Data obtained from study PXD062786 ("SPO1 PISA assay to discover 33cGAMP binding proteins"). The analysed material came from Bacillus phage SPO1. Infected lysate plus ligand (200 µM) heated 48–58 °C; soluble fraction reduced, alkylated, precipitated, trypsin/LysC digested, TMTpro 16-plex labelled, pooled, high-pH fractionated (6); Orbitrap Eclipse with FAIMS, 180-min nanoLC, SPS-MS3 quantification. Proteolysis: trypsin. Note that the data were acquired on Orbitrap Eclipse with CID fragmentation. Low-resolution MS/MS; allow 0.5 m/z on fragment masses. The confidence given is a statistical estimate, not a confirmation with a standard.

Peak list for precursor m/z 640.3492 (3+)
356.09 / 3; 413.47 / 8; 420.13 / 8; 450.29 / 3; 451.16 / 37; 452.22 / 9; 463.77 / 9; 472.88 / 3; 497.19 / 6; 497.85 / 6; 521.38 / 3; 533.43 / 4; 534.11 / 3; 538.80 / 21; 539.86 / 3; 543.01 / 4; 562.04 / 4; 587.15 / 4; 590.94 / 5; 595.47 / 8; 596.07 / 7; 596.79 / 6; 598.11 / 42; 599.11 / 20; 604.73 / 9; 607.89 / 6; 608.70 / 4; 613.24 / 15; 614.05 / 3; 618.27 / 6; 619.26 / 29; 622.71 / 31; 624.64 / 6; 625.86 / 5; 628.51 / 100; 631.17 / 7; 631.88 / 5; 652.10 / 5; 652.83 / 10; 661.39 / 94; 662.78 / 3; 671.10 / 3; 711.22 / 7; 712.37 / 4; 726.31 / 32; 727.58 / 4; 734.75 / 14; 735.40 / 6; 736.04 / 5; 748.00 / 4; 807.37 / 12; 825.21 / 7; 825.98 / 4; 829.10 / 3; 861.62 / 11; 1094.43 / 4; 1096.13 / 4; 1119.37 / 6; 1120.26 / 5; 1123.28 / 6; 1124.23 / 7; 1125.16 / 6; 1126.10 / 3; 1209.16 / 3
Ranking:
* [TMTpro]-GTVGESGTTNLM[Oxidation]K[TMTpro] - 0.99
Calculated monoisotopic mass: 1918.0327 Da
Intensity explained: 52%
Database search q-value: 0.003
Order not shown by the fragments: G1-G4, E5-T8
Labelled peaks:
| m/z | ion |
|---|---|
| 413.47 | y4++ |
| 451.16 | y1+ |
| 452.22 | y1+ iso1 |
| 463.77 | y5++ |
| 497.19 | b8++ |
| 538.80 | b9-H2O++ |
| 598.11 | y2+ |
| 599.11 | y2+ iso1 |
| 604.73 | b10++ |
| 619.26 | b4+ |
| 652.83 | b11-NH3++ or b11-H2O++ |
| 661.39 | b11++ |
| 711.22 | y3+ |
| 712.37 | y3+ iso1 |
| 726.31 | b12-H2O++ or b12-NH3++ |
| 734.75 | b12++ |
| 807.37 | y4-H2O+ |
| 825.21 | y4+ |
| 1094.43 | b9+ |